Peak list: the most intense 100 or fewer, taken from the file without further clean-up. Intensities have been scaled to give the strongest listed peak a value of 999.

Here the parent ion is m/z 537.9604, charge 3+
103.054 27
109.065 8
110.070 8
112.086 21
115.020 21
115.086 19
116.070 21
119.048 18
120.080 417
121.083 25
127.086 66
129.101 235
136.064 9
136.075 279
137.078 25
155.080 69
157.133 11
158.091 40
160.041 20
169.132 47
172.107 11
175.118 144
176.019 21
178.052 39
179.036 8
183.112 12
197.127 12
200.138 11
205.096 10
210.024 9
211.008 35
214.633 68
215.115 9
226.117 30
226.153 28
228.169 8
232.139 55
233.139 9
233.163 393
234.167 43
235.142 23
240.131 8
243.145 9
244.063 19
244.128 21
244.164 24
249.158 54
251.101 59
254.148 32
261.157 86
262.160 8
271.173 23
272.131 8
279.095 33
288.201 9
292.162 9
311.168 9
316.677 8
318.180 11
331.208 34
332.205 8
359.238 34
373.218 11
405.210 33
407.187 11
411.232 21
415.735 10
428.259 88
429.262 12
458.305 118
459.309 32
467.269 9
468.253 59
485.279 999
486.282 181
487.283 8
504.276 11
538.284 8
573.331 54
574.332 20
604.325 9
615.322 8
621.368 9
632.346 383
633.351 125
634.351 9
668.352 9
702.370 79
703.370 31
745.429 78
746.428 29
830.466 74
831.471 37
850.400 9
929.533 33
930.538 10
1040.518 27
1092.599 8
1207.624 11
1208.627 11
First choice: LYKDYVKEDVAIR
Estimated confidence: confident
Modifications: none | Formula: C74H118N18O22 | Theoretical neutral mass: 1610.8668 Da | Error: -4.6 ppm | Cleavages seen: 10 of 12 | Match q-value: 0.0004 | From protein: Small ribosomal subunit protein uS3 (rpsC, Q9L0D4) | Residues: 27-39 | Species: Streptomyces coelicolor | Neutral mass: 1610.859 Da
Identified fragments: 175.118 y1, 288.201 y2, 359.238 y3, 458.305 y4, 573.331 y5, 702.370 y6, 830.466 y7, 415.735 y7 2+, 929.533 y8, 1092.599 y9, 1207.624 y10, 158.091 y1-NH3, 271.173 y2-NH3, 249.158 a2, 112.086 immonium R-NH3, 136.075 immonium Y, 137.078 immonium Y iso1, 459.309 y4 iso1, 574.332 y5 iso1, 703.370 y6 iso1, 831.471 y7 iso1, 930.538 y8 iso1, 1208.627 y10 iso1

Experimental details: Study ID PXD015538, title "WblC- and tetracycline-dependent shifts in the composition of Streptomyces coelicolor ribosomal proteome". The sample was prepared from Streptomyces coelicolor A3(2). Recorded for this sample: strain: A3(2); material: 70S ribosome fraction; genotype: wblC deletion mutant; treatment: tetracycline; dose: 0.25 µg/ml; time: 2 h. Digestion protease: trypsin. Instrument: Q Exactive (fragmentation by HCD).